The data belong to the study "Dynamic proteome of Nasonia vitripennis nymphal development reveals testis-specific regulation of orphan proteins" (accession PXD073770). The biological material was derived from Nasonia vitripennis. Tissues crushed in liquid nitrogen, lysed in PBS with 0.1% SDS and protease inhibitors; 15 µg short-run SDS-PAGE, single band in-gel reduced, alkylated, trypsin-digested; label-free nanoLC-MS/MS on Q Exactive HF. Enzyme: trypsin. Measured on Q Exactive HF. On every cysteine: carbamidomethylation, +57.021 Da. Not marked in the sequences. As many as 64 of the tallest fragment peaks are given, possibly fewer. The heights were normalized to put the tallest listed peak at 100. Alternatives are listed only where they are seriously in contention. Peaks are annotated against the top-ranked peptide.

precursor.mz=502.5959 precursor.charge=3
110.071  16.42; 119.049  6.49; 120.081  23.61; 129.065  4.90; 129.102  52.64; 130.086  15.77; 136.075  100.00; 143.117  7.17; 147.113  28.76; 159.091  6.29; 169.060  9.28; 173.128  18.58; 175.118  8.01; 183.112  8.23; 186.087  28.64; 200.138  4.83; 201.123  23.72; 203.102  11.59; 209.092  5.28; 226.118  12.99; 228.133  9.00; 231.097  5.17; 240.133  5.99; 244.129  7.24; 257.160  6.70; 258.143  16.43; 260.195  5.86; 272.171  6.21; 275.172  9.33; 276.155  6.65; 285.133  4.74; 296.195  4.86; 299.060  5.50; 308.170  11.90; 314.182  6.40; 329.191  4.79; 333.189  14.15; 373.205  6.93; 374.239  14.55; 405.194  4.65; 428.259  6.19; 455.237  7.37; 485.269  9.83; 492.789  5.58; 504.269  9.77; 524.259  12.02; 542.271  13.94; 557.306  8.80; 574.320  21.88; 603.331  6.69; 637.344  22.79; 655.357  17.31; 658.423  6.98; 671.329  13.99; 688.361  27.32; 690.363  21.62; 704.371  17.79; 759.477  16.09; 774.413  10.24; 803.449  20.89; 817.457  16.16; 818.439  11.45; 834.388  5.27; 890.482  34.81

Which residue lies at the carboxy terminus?
The residue is lysine (K).

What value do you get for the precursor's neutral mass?
1504.766 Da [(m/z − 1.00728) × 3].

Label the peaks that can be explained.
- 147.113: y1 +K
- 275.172: y2 +Q
- 374.239: y3 +V
- 574.320: y5 +AE
- 688.361: y6 +N
- 308.170: b3 +AVH
- 455.237: b4 +F
- 542.271: b5 +S
- 655.357: b6 +L
- 129.102: y1-H2O
- 130.086: y1-NH3
- 257.160: y2-H2O
- 258.143: y2-NH3
- 485.269: y4-H2O
- 671.329: y6-NH3
- 834.388: y7-NH3
- 524.259: b5-H2O
- 637.344: b6-H2O
- 143.117: a2
- 173.128: internal SL-CO
- 183.112: internal SL-H2O
- 186.087: internal NA
- 200.138: internal VQ-CO
- 201.123: internal SL
- 228.133: internal VQ
- 285.133: internal HF
- 110.071: imm. H
- 120.081: imm. F
- 136.075: imm. Y

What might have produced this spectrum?
AVHFSLYNAEVQK - very strong, 99%

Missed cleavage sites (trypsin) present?
Missed cleavages: none.

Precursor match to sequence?
The calculated m/z equals 502.5964; accordingly, the error equals -1.0 ppm.

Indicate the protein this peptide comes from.
Uncharacterized protein (100119640, A0A7M7G219), residues 114 to 126.

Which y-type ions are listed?
y1, y2, y3, y5 and y6.